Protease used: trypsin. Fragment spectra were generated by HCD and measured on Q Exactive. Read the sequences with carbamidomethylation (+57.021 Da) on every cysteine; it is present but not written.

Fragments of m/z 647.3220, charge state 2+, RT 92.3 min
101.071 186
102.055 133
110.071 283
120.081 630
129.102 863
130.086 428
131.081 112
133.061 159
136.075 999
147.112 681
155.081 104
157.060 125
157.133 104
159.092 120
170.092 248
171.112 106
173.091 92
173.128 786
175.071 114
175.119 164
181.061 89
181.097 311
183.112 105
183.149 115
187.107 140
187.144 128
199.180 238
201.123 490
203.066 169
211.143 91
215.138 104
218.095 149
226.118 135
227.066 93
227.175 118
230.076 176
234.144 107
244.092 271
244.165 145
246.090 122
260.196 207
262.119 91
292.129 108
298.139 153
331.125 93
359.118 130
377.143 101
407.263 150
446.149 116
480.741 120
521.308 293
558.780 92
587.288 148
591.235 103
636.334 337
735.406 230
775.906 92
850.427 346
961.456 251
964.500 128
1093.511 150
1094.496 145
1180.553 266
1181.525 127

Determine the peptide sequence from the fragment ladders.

The neutral mass is 1292.629 Da for the 2+ precursor at m/z 647.3220.

We read the y series from the C-terminus, starting from water plus a proton (19.018):
y1 147.112: +128.094 = K
y2 260.196: +113.084 = L/I
y3 407.263: +147.067 = F
y4 521.308: +114.045 = N
y5 636.334: +115.026 = D
y6 735.406: +99.072 = V
y7 850.427: +115.021 = D
y9 1093.511: +243.084 = a gap consistent with D + Q, or E + N, or G + W
y10 1180.553: +87.042 = S
Subtracting the last y ion from MH+: 113.08 = L/I

That gives LS[243.084]DVDNFLK; these steps do not settle the rest. Read L as L or I.

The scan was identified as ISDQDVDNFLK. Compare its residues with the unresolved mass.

Gap 243.084 -> DQ (243.086)
Its calculated mass is 1292.625 Da, and the precursor gives 1292.629.

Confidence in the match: confident
Assignments: y1-H2O = 129.102; a2 = 173.128; y1 = 147.112; imm F = 120.081; b2 = 201.123; y1-NH3 = 130.086; y7 = 850.427; y5 = 636.334; y4 = 521.308; internal DQ = 244.092; y10 = 1180.553; y8-NH3 = 961.456; y6 = 735.406; y2 = 260.196; imm Q = 101.071; internal DN = 230.076; internal SD = 203.066; b3-H2O = 298.139; y9 = 1093.511; y3 = 407.263; internal DQD = 359.118; y8-H2O 2+ = 480.741; internal SDQD = 446.149; internal SD-CO = 175.071; b2-H2O = 183.112; internal DNF = 377.143; internal SDQ = 331.125; internal NF = 262.119